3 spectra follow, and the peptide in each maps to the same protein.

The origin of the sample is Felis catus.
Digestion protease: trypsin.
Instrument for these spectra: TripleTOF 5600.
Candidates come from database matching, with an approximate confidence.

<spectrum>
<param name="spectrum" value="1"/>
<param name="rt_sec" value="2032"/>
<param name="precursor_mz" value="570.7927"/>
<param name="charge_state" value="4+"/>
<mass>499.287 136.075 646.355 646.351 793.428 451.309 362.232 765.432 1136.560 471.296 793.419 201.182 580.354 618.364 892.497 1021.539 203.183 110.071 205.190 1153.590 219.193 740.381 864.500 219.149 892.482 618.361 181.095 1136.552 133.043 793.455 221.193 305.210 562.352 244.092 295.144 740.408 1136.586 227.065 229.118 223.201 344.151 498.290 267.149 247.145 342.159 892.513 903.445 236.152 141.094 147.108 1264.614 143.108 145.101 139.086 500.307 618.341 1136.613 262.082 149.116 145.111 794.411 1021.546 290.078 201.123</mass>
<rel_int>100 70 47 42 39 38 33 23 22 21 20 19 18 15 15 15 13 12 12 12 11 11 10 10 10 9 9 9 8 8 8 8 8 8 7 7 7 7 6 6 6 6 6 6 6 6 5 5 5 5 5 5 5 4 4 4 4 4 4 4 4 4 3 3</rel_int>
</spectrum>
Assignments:
451.309 → y1 +K(itraq8)
580.354 → y2 +E
740.381 → y3 +C(cam)
903.445 → y4 +Y
362.232 → b1 +(itraq8)-G
499.287 → b2 +H
646.355 → b3 +F
793.428 → b4 +F
892.497 → b5 +V
1021.539 → b6 +E
1136.560 → b7 +D
1264.614 → b8 +Q
562.352 → y2-H2O
471.296 → a2
618.364 → a3
765.432 → a4
864.500 → a5
201.123 → int(VE-CO)
229.118 → int(VE)
244.092 → int(DQ)
262.082 → int(C(cam)E-CO)
267.149 → int(FF-CO)
290.078 → int(C(cam)E)
295.144 → int(FF)
110.071 → immonium H
133.043 → immonium C(cam)
136.075 → immonium Y
305.210 → tag ion
Assignment: (itraq8)-GHFFVEDQIYC(cam)EK(itraq8)
Confidence: 0.99

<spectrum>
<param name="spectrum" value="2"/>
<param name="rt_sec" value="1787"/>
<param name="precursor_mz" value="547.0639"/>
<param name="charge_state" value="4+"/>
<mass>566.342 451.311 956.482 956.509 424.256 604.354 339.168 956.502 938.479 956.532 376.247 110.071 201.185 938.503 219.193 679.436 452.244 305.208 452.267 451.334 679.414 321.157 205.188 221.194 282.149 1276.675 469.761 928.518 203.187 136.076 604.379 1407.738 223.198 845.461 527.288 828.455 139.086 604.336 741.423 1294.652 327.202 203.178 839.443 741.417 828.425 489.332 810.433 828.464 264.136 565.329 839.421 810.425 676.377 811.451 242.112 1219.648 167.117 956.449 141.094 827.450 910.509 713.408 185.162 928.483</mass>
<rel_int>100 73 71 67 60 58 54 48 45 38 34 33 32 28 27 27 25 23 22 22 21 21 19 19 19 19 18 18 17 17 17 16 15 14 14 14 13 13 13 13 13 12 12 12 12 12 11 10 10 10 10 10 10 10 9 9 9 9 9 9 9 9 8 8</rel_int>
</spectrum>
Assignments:
451.311 → y1 +K(itraq8)
566.342 → y2 +D
679.436 → y3 +I
679.414 → y10++
376.247 → b1 +(itraq8)-A
489.332 → b2 +L
604.354 → b3 +D
741.417 → b4 +H
828.455 → b5 +S
956.509 → b6 +Q
527.288 → b7++ +P
1294.652 → b10 +PSG
1407.738 → b11 +L
810.433 → b5-H2O
938.503 → b6-H2O
469.761 → b6-H2O++
1219.648 → b9-H2O
1276.675 → b10-H2O
928.518 → a6
242.112 → int(PSG)
110.071 → immonium H
Assignment: (itraq8)-ALDHSQPPSGLVIDK(itraq8)
Confidence: 0.99

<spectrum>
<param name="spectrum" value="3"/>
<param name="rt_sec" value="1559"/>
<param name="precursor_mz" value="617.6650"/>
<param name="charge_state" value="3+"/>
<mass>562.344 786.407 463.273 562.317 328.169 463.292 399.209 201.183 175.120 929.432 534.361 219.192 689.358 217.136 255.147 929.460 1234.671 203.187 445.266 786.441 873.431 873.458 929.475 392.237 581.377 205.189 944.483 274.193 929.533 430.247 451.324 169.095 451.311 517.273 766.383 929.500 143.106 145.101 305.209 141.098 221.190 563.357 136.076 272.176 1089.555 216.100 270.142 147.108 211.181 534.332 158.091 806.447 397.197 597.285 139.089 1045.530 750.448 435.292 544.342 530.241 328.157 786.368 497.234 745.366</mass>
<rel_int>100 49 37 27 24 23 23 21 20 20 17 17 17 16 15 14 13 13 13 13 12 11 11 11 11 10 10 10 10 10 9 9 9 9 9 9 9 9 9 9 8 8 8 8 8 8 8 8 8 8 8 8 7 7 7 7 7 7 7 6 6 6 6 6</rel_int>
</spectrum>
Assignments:
175.120 → y1 +R
272.176 → y2 +P
430.247 → y4 +SA
517.273 → y5 +S
689.358 → y7 +AT
786.407 → y8 +P
873.431 → y9 +S
944.483 → y10 +A
1045.530 → y11 +T
463.273 → b2 +(itraq8)-SA
562.344 → b3 +V
158.091 → y1-NH3
255.147 → y2-NH3
445.266 → b2-H2O
544.342 → b3-H2O
435.292 → a2
534.361 → a3
Assignment: (itraq8)-SAVPFTASPATSSAPR
Confidence: 0.99

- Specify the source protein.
  PDZ and LIM domain 1 (PDLIM1, A0ABI7XWP8).

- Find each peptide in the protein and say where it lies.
  SAVPFTASPATSSAPR (157-172), ALDHSQPPSGLVIDK (212-226), GHFFVEDQIYCEK (331-343).

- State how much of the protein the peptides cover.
  Of 363 residues, they cover 44 (12%).